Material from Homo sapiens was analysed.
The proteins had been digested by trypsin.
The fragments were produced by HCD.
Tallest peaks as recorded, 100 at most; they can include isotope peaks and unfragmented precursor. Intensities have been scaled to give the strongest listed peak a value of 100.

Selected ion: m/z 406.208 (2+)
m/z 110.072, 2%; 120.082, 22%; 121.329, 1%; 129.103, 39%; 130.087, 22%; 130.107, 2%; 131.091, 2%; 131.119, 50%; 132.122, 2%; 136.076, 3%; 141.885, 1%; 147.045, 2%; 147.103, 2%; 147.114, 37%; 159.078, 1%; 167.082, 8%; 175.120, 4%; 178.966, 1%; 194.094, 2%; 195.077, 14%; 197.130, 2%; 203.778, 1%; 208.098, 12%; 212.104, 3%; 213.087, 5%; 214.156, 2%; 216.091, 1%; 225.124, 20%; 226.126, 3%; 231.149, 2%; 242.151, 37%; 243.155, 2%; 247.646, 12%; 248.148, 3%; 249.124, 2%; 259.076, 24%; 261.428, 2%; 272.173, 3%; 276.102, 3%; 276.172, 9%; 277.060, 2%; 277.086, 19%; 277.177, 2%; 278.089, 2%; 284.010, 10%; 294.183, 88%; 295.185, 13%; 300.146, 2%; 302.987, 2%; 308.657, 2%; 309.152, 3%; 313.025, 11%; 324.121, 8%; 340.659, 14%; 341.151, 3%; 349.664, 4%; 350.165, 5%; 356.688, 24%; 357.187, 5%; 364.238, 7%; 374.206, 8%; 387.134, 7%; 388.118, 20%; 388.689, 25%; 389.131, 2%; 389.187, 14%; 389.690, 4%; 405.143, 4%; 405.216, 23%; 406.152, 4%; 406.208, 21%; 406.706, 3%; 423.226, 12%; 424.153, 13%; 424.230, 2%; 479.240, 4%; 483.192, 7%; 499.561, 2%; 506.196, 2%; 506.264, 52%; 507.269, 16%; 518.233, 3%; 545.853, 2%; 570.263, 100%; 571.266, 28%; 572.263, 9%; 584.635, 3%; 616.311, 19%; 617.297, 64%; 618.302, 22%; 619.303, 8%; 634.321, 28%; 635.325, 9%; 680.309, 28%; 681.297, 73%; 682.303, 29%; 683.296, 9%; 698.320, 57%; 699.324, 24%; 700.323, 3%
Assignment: LQM(+15.99)EFK
Certainty: 99%
PTMs: oxidation on M3 | Calculated mass: 810.3946 Da | Backbone bonds with an ion: 5 of 5 | Precursor neutral mass: 810.401 Da | Order not shown by the fragments: none
What each peak is:
y4 570.263
y2 294.183
y5-17 681.297
y5 698.320
y4-64 506.264
y1-18 129.103
y1 147.114
b2 242.151
y5-17 isotope 682.303
y4 isotope 571.266
y5-64 634.321
y5-18 680.309
y5 isotope 699.324
int M(+15.99)E-18 259.076
y3-18 405.216
F immonium 120.082
y1-17 130.087
p^2+ 406.208
b2-17 225.124
int M(+15.99)E 277.086
y4-64 isotope 507.269
y5-18^2+ 340.659
int M(+15.99)EF 424.153
y2 isotope 295.185
y3 423.226
y2-18 276.172
y5-64 isotope 635.325
p-64^2+ 374.206
y5^2+ 349.664
y5 2nd isotope 700.323
p^2+ isotope 406.706
b4 518.233
y5-17^2+ 341.151
int QM(+15.99) 276.102
b2-17 isotope 226.126
a2 214.156
y3 isotope 424.230
int M(+15.99)E isotope 278.089
y1-18 isotope 130.107
y2-18 isotope 277.177
y1-17 isotope 131.091
b2 isotope 243.155